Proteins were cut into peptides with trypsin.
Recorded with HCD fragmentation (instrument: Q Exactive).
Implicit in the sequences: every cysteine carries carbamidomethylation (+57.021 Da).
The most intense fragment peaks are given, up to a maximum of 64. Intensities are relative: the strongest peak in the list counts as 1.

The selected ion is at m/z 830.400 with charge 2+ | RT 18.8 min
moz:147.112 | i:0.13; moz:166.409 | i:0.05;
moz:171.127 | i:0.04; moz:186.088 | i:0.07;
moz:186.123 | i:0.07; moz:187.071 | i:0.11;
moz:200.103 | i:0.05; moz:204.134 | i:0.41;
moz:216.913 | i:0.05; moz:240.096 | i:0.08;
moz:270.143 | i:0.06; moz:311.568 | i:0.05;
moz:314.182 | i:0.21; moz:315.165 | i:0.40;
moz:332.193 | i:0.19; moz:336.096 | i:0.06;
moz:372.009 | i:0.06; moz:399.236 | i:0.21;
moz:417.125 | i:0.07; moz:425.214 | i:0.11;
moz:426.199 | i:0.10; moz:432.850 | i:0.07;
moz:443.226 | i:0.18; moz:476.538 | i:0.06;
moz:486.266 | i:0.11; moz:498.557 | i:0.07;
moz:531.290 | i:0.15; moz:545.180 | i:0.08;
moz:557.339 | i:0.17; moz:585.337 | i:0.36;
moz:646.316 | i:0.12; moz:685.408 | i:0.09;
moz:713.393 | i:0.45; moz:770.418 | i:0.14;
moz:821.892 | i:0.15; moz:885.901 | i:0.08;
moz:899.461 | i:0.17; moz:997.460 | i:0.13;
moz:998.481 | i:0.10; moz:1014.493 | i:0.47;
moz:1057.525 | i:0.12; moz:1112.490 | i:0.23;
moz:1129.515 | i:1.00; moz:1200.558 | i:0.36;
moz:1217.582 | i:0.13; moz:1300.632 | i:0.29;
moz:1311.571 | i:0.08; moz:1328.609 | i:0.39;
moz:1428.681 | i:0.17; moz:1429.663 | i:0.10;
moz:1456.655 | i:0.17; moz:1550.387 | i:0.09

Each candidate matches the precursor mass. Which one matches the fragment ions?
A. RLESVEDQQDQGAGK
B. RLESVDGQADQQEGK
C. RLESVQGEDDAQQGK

C.

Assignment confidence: 0.99
What each peak is: 147.11: y1; 204.13: y2; 332.19: y3; 531.29: y5; 646.32: y6; 399.24: b3; 486.27: b4; 585.34: b5; 713.39: b6; 770.42: b7; 899.46: b8; 1014.49: b9; 1129.52: b10; 1200.56: b11; 1328.61: b12; 1456.66: b13; 186.12: y2-18; 314.18: y3-18; 315.17: y3-17; 443.23: y4-17; 997.46: b9-17; 1112.49: b10-17; 1311.57: b12-17; 557.34: a5; 1428.68: a13; 821.89: prec-17^2+; 186.09: QG internal; 187.07: GE internal; 200.10: AQ internal; 417.13: GEDD internal